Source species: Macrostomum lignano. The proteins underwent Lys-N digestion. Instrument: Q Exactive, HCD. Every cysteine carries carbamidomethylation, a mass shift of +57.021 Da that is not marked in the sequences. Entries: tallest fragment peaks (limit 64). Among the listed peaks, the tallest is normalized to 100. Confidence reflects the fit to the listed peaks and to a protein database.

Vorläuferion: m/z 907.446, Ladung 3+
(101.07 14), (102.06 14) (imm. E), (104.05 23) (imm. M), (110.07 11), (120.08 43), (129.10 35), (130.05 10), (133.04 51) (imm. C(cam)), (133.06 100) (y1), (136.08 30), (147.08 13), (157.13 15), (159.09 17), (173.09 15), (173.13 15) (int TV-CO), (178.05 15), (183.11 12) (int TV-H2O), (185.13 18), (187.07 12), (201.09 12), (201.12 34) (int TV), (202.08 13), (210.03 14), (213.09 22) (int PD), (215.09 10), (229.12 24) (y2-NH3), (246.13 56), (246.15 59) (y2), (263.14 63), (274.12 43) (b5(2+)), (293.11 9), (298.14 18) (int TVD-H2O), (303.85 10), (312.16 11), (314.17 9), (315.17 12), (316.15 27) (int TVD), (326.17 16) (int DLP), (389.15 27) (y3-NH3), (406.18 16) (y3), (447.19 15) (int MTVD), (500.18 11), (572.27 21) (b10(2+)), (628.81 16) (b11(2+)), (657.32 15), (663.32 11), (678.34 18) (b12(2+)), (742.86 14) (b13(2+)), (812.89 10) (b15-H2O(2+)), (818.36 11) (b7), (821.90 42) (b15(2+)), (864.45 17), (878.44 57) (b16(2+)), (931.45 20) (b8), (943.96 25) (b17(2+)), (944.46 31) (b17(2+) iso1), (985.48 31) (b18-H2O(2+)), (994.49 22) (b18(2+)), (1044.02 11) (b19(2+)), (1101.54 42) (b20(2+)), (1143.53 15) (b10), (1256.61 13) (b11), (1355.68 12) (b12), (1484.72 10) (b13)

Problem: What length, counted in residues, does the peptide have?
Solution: Residues: 24.

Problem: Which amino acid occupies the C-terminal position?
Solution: Asparagine, written N.

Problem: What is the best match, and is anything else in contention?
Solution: KDSTDRDLPDLVETGLMTVDLCIN - very strong, 99%

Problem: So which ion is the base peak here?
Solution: m/z 133.06 is labelled y1, which refers to the last residue (N), charge 1+.

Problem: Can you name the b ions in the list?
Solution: b5, b7, b8, b10, b11, b12, b13, b15, b16, b17, b18, b19 and b20.

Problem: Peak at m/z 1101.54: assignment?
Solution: The signal at m/z 1101.54 corresponds to b20(2+), namely the first 20 residues (KDSTDRDLPDLVETGLMTVD), charge 2+.